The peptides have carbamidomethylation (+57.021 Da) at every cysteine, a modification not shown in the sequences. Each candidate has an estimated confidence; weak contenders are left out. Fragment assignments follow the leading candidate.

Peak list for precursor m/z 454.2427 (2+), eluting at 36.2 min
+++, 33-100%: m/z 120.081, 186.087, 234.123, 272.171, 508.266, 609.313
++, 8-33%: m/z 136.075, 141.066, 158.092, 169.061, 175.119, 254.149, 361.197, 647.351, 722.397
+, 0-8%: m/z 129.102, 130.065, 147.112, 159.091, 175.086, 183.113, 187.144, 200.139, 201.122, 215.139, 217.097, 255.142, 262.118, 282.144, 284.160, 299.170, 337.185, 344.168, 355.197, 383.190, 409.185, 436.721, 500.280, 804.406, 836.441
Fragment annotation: 175.12 = y1 | 361.20 = y2 | 508.27 = y3 | 609.31 = y4 | 722.40 = y5 | 836.44 = y6 | 186.09 = b2 | 299.17 = b3 | 344.17 = y2-NH3 | 169.06 = b2-NH3 | 282.14 = b3-NH3 | 383.19 = b4-NH3 | 158.09 = a2 | 187.14 = int(LT-CO) | 215.14 = int(LT) | 120.08 = Imm-F | 159.09 = Imm-W
Match: ANLTFWR
Confidence: almost certain, 99%
Not ruled out: none close
Modifications: none | Calculated mass: 906.4712 Da | Precursor mass error: -0.4 ppm | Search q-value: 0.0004 | Measured neutral mass: 906.471 Da

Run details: The analysed material came from Arabidopsis thaliana. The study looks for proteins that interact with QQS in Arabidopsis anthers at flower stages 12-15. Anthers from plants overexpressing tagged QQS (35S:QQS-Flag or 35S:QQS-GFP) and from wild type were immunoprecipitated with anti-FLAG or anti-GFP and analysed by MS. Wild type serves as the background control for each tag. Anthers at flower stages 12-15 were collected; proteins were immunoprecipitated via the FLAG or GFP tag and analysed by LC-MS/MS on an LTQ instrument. Conditions of this sample: material: anthers; time: flower stage 12-15; genotype: wild type; extract: anti-FLAG immunoprecipitation. The enzyme used for digestion was trypsin. MS instrument: LTQ | fragmentation: HCD.